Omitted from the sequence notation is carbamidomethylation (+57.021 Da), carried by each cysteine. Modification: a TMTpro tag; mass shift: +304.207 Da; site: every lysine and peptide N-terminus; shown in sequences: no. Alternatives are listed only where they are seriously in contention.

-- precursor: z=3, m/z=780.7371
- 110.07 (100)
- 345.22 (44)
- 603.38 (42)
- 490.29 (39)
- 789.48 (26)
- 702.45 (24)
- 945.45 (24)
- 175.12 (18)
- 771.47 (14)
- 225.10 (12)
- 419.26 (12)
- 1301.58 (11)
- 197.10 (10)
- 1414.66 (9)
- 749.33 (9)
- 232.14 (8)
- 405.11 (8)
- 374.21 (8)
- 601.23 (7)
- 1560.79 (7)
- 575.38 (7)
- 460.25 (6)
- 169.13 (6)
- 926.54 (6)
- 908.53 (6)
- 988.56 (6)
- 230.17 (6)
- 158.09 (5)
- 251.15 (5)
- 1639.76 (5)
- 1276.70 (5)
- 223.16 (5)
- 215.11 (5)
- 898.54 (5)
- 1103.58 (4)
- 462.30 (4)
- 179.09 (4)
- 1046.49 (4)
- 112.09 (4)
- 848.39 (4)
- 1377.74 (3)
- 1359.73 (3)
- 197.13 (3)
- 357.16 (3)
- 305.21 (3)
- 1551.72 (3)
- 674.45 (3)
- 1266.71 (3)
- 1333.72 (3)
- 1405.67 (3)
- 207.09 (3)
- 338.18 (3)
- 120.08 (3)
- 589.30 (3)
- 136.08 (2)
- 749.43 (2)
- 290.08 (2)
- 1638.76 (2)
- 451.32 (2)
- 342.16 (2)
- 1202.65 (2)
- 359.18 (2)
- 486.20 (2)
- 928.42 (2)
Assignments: imm. H (110.07); imm. R-17 (112.09); y1-17 (158.09); int(PV-28) (169.13); y1 (175.12); int(SH-28) (197.10); int(PV) (197.13); int(SH-18) (207.09); y2-17 (215.11); int(HL-28) (223.16); int(SH) (225.10); y2 (232.14); int(HL) (251.15); int(CE) (290.08); intact tag (305.21); int(SHL) (338.18); y3 (345.22); int(PVC) (357.16); int(CED) (405.11); b1 (419.26); y4 (460.25); a2 (462.30); int(PVCE) (486.20); b2 (490.29); a3 (575.38); y5 (589.30); int(PVCED) (601.23); b3 (603.38); a4 (674.45); b4 (702.45); y6 (749.33); b5-18 (771.47); b5 (789.48); y7 (848.39); a6 (898.54); b6-18 (908.53); b6 (926.54); y8-17 (928.42); y8 (945.45); y9 (1046.49); b10-18 (1276.70); y12 (1301.58); b11-18 (1377.74); y13 (1414.66); y14 (1551.72); y15 (1638.76)
Putative IDs:
1. NALVSHLDGT(-18.01)TPVCEDIGR: fair, 75%
2. NALVSHLD(-18.01)GTTPVCEDIGR: speculative, 15%
Organism: Homo sapiens | Observed mass: 2339.189 Da

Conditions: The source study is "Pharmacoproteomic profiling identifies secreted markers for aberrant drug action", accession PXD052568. Taxonomy: Homo sapiens. Sample details: strain: HepaRG. Proteolytic enzyme: trypsin.